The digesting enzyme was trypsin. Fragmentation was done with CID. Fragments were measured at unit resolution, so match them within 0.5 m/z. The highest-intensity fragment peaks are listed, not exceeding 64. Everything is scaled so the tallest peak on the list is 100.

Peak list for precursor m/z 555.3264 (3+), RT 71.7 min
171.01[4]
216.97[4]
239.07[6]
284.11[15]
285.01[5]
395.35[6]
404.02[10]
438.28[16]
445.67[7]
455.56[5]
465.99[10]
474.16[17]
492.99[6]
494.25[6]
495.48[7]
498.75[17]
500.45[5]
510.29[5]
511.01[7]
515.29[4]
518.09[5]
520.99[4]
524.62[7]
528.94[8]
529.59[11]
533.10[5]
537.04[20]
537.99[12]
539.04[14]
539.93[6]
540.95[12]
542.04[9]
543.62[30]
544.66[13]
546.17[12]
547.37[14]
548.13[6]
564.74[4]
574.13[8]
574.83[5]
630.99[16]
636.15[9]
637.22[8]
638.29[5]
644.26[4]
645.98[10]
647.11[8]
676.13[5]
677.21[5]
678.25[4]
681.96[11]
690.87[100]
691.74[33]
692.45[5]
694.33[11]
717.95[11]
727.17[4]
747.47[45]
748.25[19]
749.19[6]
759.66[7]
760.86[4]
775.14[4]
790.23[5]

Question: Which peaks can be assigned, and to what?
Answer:
404.02 → y3
645.98 → y5
438.28 → y7^2+
690.87 → y12^2+
747.47 → y13^2+
171.01 → b2
284.11 → b3
574.13 → b11^2+
630.99 → b12^2+
681.96 → y12-18^2+

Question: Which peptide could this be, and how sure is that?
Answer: GLLPPVVITQELQEK, 99%